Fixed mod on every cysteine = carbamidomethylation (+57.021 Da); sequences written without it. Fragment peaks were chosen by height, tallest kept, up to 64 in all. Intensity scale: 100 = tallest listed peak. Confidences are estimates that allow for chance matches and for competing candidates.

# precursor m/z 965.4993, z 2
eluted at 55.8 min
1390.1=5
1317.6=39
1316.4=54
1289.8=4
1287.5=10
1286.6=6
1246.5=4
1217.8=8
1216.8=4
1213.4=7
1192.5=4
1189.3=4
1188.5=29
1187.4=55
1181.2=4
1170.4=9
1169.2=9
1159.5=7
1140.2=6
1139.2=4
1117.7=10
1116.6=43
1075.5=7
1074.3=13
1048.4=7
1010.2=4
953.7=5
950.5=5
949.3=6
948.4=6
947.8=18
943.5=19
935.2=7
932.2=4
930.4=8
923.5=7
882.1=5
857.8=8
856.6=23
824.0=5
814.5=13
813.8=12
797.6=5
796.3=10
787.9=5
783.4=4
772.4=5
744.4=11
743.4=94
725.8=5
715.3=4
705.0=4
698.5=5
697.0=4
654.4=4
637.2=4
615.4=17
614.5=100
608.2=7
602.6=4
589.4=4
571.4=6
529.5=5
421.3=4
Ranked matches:
1. EQDEAAAVFILEPGATLR: 0.90
Mods: none | Elemental formula: C85H136N22O29 | Calculated monoisotopic mass: 1928.9844 Da | Share of listed intensity explained: 67% | Stretches of unproven order: E1-A6, F9-I10, P13-R18
Fragment matches: y6 (614.5), y6 isotope (615.4), b7 (715.3), y7 (743.4), y7 isotope (744.4), b8-H2O (796.3), b8 (814.5), y8 (856.6), b9-H2O (943.5), b10 (1074.3), b10 isotope (1075.5), y10 (1116.6), y10 isotope (1117.7), b11 (1187.4), b11 isotope (1188.5), y12 (1286.6), b12 (1316.4), b12 isotope (1317.6)

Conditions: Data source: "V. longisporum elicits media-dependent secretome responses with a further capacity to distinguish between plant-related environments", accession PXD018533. Species: Verticillium longisporum. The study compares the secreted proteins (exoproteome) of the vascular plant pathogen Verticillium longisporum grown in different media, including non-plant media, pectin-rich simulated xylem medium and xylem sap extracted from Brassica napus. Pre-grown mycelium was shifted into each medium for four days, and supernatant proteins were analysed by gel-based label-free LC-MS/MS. Proteolytic enzyme: trypsin. Precursors were fragmented using CID; instrument: LTQ Orbitrap Velos. The fragment scans are low resolution (about ±0.5 m/z).